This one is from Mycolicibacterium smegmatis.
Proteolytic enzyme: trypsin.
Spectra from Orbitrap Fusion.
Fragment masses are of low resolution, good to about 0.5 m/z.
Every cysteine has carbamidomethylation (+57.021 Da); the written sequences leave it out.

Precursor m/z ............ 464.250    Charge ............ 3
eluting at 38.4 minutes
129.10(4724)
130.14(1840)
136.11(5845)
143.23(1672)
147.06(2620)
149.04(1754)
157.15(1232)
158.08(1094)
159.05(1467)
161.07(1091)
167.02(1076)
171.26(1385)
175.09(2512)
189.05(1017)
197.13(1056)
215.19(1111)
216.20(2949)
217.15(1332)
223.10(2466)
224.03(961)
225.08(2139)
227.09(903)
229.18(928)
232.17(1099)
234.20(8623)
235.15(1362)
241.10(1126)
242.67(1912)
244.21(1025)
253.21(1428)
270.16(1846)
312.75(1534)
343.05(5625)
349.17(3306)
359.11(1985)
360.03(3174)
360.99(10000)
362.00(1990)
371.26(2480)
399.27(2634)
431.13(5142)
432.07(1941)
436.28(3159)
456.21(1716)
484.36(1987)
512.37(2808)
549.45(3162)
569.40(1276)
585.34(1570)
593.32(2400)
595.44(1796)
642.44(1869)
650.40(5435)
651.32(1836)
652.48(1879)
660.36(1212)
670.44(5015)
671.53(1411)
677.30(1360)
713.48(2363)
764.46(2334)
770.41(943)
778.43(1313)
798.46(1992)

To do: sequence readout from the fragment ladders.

The precursor has m/z 464.250 and charge 3+, which gives a neutral mass of 1389.728 Da.

The y series goes from the C-terminus, and its starting value is water plus a proton (19.018):
y1 147.06: +128.04 = K/Q
y2 234.20: +87.14 = S
y3 349.17: +114.97 = D
y5 593.32: +244.15 = possibly D + E, or F + P, or L/I + M, or M(+15.99) + P
y6 650.40: +57.08 = G
y 778.43: +128.03 = possibly K/Q, or A + G
From the final y ion to the full peptide (MH+): 612.31 = a gap (residues unknown)

b-ion series, N-terminus onward, starting at 1.007 (a proton):
b2 270.16: +269.15 = possibly L/I + R
b3 399.27: +129.11 = E
b4 512.37: +113.10 = L/I
b6 670.44: +158.07 = possibly A + S, or G + T
b 798.46: +128.02 = possibly K/Q, or A + G

Between the cleavages of b 512.37 and y 778.43, by the precursor mass: 100.94 = T
Between the cleavages of b 670.44 and y 778.43, by the precursor mass: 57.13 = G
Between the cleavages of b 670.44 and y 650.40, by the precursor mass: 70.90 = A

The steps fix (269.15 Da)ELTGAG(244.15 Da)DS(K/Q), where a mass stands for residues that they leave open. Mass does not tell L from I, so L stands for either.

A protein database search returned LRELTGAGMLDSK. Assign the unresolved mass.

Gap 269.15 -> LR (269.185)
Gap 244.15 -> ML (244.125)
Whole peptide: calculated 1389.729 Da, measured 1389.728.

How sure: very high, 99%
Assignments: y1-H2O+ 129.10, y1+ 147.06, y2-H2O+ 216.20, y2+ 234.20, b2-NH3+ 253.21, b2+ 270.16, y3+ 349.17, y7++ 360.99, a3+ or b7++ 371.26, b3+ 399.27, a4+ 484.36, b4+ 512.37, y5+ 593.32, y6+ 650.40, y6+ isotope 651.32, b6+ 670.44, b6+ isotope 671.53, y8+ 778.43, b8+ 798.46